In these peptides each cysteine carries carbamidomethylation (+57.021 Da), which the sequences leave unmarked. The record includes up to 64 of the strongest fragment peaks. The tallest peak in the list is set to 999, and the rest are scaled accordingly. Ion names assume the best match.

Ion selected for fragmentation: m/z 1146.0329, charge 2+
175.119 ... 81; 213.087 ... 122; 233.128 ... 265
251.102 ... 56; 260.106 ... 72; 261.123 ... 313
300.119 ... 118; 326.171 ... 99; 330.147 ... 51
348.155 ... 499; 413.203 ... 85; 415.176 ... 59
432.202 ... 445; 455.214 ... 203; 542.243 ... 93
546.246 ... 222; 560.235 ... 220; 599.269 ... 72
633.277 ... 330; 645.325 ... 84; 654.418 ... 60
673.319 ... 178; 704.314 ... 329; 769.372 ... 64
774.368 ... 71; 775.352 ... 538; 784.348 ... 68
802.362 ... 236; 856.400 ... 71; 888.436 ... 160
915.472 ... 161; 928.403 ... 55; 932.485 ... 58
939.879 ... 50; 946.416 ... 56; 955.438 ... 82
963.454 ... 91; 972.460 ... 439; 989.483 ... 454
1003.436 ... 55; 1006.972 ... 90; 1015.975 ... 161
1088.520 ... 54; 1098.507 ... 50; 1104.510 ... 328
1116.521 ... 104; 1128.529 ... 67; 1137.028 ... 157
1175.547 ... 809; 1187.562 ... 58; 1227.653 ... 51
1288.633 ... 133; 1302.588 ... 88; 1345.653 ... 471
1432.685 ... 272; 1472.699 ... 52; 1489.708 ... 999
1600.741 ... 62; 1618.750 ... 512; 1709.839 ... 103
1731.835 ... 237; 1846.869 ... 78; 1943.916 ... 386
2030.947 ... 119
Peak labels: 175.119 y1 | 432.202 y3 | 546.246 y4 | 633.277 y5 | 704.314 y6 | 775.352 y7 | 888.436 y8 | 989.483 y9 | 1104.510 y10 | 1175.547 y11 | 1288.633 y12 | 1345.653 y13 | 1432.685 y14 | 1489.708 y15 | 1618.750 y16 | 1731.835 y17 | 1846.869 y18 | 1943.916 y19 | 972.460 y19²⁺ | 2030.947 y20 | 1015.975 y20²⁺ | 261.123 b2 | 348.155 b3 | 560.235 b5 | 673.319 b6 | 802.362 b7 | 946.416 b9 | 1003.436 b10 | 1116.521 b11 | 1187.562 b12 | 1302.588 b13 | 415.176 y3-NH3 | 1600.741 y16-H2O | 963.454 y19-H2O²⁺ | 1006.972 y20-H2O²⁺ | 330.147 b3-H2O | 784.348 b7-H2O | 928.403 b9-H2O | 1098.507 b11-H2O | 233.128 a2 | 645.325 a6 | 774.368 a7 | 1088.520 a11 | 1137.028 p-H2O²⁺ | 213.087 internal-PD | 251.102 internal-YS | 300.119 internal-SPD | 326.171 internal-PDL | 413.203 internal-SPDL | 455.214 internal-PDLE | 599.269 internal-PDLEGS
Ranking:
- PYSPDLEGSGIADTIAASNPCR: 99%
PTMs: only the fixed ones | Theoretical neutral mass: 2290.0536 Da | Precursor error: -1.0 ppm | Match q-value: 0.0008 | Source protein: Putative OxPP cycle protein OpcA (opcA, P73720) | Location: 149-170 | Stretches of unproven order: P1-Y2, P20-C21

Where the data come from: Sample from Synechocystis sp. PCC 6803 substr. GT-I. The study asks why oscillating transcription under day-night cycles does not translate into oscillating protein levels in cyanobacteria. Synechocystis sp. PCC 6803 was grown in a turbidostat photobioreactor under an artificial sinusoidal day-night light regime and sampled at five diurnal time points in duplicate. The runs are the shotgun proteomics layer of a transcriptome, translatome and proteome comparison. Digest: trypsin. The mass spectrometer used was Q Exactive HF, with HCD as the fragmentation method.